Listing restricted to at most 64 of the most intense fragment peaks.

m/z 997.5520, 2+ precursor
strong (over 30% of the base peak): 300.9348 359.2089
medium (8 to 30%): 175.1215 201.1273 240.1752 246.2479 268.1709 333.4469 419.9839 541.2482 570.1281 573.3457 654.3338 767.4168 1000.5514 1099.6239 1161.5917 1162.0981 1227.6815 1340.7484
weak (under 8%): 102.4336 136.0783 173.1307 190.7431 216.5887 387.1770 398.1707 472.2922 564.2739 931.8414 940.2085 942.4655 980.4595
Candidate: [Gln->pyro-Glu]-QQFPGLIGAVAEQVTIPSR (99%)
Molecular formula: C90H144N24O27
Monoisotopic mass: 1993.0633 Da
Error: +13.1 ppm
Explained intensity: 52%
Backbone bonds with an ion: 10 of 18
Source protein: Chromosome partition protein Smc (smc, A0A2X0QQ28)
Residues: 515-533
Residues the ladder does not order: Q1-F3, P4-G5, G8-A9, A11-V14, P17-S18
Identified fragments: 173.1307 = internal-VT-CO; 175.1215 = y1; 201.1273 = internal-VT; 268.1709 = internal-PGL; 359.2089 = y3; 387.1770 = b3; 472.2922 = y4; 541.2482 = b5; 573.3457 = y5; 654.3338 = b6; 767.4168 = b7; 1000.5514 = y9; 1099.6239 = y10; 1227.6815 = y12

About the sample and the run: The proteins underwent trypsin digestion. Instrument: Q Exactive HF-X; fragmentation: HCD.